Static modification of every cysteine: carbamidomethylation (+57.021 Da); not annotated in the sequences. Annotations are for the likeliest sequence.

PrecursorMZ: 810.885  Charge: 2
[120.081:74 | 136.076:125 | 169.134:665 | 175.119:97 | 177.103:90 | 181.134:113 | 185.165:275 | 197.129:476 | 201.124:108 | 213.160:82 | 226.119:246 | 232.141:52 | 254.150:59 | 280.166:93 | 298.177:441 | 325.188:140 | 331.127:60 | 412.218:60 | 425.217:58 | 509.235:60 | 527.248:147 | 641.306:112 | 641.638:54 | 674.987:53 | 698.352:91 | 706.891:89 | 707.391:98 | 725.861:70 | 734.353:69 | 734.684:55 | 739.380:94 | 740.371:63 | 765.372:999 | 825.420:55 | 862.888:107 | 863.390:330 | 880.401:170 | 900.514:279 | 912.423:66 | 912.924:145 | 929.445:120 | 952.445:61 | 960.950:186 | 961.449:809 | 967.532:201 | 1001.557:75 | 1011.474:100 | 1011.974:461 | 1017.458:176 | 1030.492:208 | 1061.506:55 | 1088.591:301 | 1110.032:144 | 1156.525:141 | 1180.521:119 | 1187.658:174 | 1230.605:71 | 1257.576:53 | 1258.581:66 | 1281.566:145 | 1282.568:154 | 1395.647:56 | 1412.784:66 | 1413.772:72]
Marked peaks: 175.119: y(1), 425.217: y(3), 739.380: y(6), 929.445: y(7), 1030.492: y(8), 1230.605: y(10), 912.423: y(7)-NH3, 177.103: a(2), 120.081: immonium F, 136.076: immonium Y
Candidates, best first:
* GFADSLTW[+3.9949]SQVYSR [0.40]
Measured neutral mass: 1619.755 Da

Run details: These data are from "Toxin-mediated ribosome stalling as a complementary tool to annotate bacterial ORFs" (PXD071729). The biological material was derived from Mycobacterium tuberculosis H37Rv. The digestion used trypsin. Instrument: Orbitrap Eclipse.